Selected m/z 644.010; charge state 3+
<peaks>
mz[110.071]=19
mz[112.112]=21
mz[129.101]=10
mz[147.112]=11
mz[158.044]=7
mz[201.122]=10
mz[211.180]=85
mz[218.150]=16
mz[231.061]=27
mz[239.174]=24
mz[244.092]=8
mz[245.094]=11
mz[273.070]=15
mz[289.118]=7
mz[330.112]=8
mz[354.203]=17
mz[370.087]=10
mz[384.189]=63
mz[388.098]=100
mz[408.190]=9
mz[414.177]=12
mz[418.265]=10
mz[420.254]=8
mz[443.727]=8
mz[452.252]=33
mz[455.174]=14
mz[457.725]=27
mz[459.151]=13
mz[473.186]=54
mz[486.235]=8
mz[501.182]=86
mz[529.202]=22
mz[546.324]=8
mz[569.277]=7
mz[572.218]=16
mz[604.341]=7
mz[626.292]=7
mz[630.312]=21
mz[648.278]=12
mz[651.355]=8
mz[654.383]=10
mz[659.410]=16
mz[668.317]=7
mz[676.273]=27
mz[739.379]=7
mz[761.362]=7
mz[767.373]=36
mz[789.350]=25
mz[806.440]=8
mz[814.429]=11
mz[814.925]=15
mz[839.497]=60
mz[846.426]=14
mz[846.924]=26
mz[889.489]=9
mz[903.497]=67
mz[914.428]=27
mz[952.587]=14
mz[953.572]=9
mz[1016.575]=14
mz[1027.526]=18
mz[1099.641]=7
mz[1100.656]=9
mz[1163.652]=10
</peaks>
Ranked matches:
1) [Delta:H(2)C(2)]-VLDFEHFLPM[Oxidation]LQTVAK - 0.85
PTMs: an acetaldehyde adduct on the N-terminus and oxidation on M10
Calculated monoisotopic mass: 1929.0070 Da
Share of listed intensity explained: 58%
Protein match: Myosin light polypeptide 6 (Myl6, Q60605)
Protein positions: 64-79
Precursor neutral mass: 1929.008 Da
Annotation: 147.11 y1 +K, 218.15 y2 +A, 418.27 y4 +TV, 546.32 y5 +Q, 659.41 y6 +L, 806.44 y7 +M[Oxidation], 903.50 y8 +P, 452.25 y8^2, 1016.58 y9 +L, 1163.65 y10 +F, 846.43 y14^2, 239.17 b2 +[Delta:H(2)C(2)]-VL, 354.20 b3 +D, 630.31 b5 +FE, 767.37 b6 +H, 384.19 b6^2, 914.43 b7 +F, 457.73 b7^2, 1027.53 b8 +L, 129.10 y1-H2O, 201.12 y2-NH3, 839.50 y8-CH4SO, 420.25 y8-CH4SO^2, 952.59 y9-CH4SO, 814.43 y14-CH4SO^2, 211.18 a2, 739.38 a6, 245.09 int PM[Oxidation], 414.18 int FEH, 486.24 int PM[Oxidation]LQ, 529.20 int DFEH, 110.07 H immonium, 814.93 y14-CH4SO^2 13C, 846.92 y14^2 13C

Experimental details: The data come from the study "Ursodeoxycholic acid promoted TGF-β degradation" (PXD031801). Species of origin: Mus musculus. The proteins were cleaved with trypsin. Note that the data were acquired on Orbitrap Fusion Lumos with HCD fragmentation.